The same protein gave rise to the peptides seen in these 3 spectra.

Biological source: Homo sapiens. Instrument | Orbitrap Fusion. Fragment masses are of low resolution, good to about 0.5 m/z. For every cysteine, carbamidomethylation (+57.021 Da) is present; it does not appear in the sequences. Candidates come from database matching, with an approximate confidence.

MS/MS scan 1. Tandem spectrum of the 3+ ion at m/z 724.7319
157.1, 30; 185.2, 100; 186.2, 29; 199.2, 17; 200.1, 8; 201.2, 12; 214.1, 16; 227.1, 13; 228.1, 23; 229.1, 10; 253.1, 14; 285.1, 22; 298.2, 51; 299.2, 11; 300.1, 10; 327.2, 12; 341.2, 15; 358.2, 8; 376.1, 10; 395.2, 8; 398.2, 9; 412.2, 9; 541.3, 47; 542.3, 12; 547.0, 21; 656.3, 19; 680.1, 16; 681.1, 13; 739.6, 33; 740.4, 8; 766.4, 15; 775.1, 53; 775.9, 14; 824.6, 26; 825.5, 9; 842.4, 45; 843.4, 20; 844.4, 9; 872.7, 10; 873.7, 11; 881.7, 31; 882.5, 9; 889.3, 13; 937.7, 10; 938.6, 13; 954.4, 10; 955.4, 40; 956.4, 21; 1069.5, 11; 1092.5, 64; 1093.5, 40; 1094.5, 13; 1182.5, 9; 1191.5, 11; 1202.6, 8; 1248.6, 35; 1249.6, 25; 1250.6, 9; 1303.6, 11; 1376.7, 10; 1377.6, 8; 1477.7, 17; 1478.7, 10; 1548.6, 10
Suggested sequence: LALLNVATQGVHLWDLQDR(+10)
Match probability: 0.99
Peaks accounted for:
y1 or b2 185.2
y8 1092.5
y13 2+ 775.1
b3 298.2
y4 541.3
y6 842.4
y8 isotope 1093.5
y7 955.4
y10 1248.6
y12 2+ 739.6
y15 2+ 881.7
a2 157.1
y14 2+ 824.6
y10 isotope 1249.6
y7 isotope 956.4
y8 2+ 547.0
y6 isotope 843.4
y5 656.3
y12 1477.7
y4 isotope 542.3
y9 1191.5
y11 1376.7
y13 1548.6
y2 300.1
y12 isotope 1478.7
y11 isotope 1377.6

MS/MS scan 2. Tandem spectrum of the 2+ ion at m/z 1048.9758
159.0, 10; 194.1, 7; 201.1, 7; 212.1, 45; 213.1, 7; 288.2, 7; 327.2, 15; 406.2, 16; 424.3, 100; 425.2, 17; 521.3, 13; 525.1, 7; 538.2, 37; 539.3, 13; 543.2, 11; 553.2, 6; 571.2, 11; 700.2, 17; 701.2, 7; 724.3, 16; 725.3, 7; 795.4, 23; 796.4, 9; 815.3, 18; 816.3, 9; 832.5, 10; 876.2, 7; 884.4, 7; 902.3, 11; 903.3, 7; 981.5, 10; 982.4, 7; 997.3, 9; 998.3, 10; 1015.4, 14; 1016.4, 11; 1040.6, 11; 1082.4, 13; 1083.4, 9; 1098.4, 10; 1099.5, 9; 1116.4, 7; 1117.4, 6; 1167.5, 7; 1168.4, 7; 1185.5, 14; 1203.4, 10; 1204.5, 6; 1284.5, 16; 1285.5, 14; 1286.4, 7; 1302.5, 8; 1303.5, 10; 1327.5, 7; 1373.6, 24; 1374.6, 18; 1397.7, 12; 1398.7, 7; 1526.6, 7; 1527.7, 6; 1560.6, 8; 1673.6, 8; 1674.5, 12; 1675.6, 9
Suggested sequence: MSQSHEDSLTSVAWNPDGK(+8)
Match probability: 0.99
Peaks accounted for:
y4 424.3
y2 212.1
y5 538.2
b13 1373.6
y7 795.4
b13 isotope 1374.6
b7 815.3
y4 isotope 425.2
b6 700.2
y6 724.3
a4 or y4-H2O 406.2
b12-H2O 1284.5
y3 327.2
b9 1015.4
b11-H2O 1185.5
y5-NH3 521.3
y10 1082.4
y5 isotope 539.3
y13 1397.7
b8 902.3
b9 isotope 1016.4
b5 571.2
a5 543.2
b9-NH3 998.3
y9 981.5
b10-H2O 1098.4
b11 1203.4
y15 2+ 832.5
immonium W 159.0
b9-H2O 997.3
b7 isotope 816.3
y7 isotope 796.4
y10 isotope 1083.4
b15 1673.6
b12 1302.5
b2-H2O 201.1
b8-H2O 884.4
y14 1526.6
b10 1116.4
y9 isotope 982.4
y6 isotope 725.3
y16 2+ 876.2
y2-H2O 194.1
y13 isotope 1398.7
b6 isotope 701.2
b8 isotope 903.3
y14 isotope 1527.7
b11 isotope 1204.5
b10 isotope 1117.4
b5-H2O 553.2

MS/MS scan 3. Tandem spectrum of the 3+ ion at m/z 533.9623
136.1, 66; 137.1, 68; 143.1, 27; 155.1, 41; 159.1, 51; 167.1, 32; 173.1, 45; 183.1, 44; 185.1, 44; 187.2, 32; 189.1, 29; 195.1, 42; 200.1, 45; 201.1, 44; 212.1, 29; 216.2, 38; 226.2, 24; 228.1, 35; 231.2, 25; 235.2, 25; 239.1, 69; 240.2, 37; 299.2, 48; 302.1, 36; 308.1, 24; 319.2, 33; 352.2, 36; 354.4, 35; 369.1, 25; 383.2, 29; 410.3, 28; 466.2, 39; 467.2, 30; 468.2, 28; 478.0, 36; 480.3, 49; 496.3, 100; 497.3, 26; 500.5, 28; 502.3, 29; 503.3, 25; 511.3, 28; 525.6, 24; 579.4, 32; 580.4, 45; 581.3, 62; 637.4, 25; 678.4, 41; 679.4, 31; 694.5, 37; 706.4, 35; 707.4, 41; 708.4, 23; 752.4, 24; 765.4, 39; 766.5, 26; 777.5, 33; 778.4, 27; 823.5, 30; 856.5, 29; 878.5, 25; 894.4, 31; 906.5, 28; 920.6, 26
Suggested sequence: R(+10)SELPIAELTGHTR(+10)
Match probability: 0.99
Peaks accounted for:
b4 496.3
y5 581.3
y4 480.3
y8 3+ 299.2
y1 185.1
y6 694.5
b6 706.4
b7 777.5
y8 894.4
y7 823.5
b3 383.2
y3 2+ 212.1
b8 906.5
b4 isotope 497.3
y10 3+ 369.1
a2 226.2

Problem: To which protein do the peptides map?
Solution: WD repeat-containing protein 26 (WDR26, Q9H7D7).

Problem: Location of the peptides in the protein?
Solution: MSQSHEDSLTSVAWNPDGK (441-459), LALLNVATQGVHLWDLQDR (540-558), RSELPIAELTGHTR (601-614).

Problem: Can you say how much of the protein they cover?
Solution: They account for 52 of the protein's 661 residues (8%).